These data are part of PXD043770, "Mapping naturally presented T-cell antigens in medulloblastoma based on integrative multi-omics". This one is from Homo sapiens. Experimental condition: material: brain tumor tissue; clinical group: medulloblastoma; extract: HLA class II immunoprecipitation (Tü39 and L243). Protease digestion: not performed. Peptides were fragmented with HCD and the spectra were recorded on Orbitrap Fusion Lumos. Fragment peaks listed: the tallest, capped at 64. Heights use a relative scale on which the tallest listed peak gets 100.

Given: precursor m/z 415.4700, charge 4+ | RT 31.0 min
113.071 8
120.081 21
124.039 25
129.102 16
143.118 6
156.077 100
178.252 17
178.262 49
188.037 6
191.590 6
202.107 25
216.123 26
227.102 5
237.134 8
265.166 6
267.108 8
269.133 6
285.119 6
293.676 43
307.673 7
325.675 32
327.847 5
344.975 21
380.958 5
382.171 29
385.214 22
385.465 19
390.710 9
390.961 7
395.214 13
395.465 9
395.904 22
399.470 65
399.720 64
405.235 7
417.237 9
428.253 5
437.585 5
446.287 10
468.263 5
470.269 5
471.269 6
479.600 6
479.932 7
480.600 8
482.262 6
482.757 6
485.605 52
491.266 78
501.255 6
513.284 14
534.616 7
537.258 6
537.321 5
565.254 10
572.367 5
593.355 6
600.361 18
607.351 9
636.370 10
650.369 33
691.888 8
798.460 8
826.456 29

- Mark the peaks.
  156.08 y1 +H, 285.12 y2 +E, 382.17 y3 +P, 191.59 y3++, 491.27 y8++, 327.85 y8+++, 485.61 y12+++, 534.62 y13+++ +M[+15.9949], 565.25 b5, 267.11 y2-H2O, 482.26 y8-H2O++, 482.76 y8-NH3++, 501.26 b5-CH4SO, 537.26 a5, 399.47 prec-CH4SO++++, 600.36 internal PRKAF, 120.08 imm(F), 399.72 prec-CH4SO++++ 13C

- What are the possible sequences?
  GM[+15.9949]GRFIPRKAFPEH (near certain)

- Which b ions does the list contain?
  b5.

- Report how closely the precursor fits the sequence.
  By calculation the m/z is 415.4701, which means an error of -0.1 ppm.

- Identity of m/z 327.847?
  m/z 327.847 represents y8+++, namely the last 8 residues (PRKAFPEH), charge 3+.

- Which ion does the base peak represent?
  The ion at m/z 156.077 is y1, corresponding to the last residue (H), charge 1+.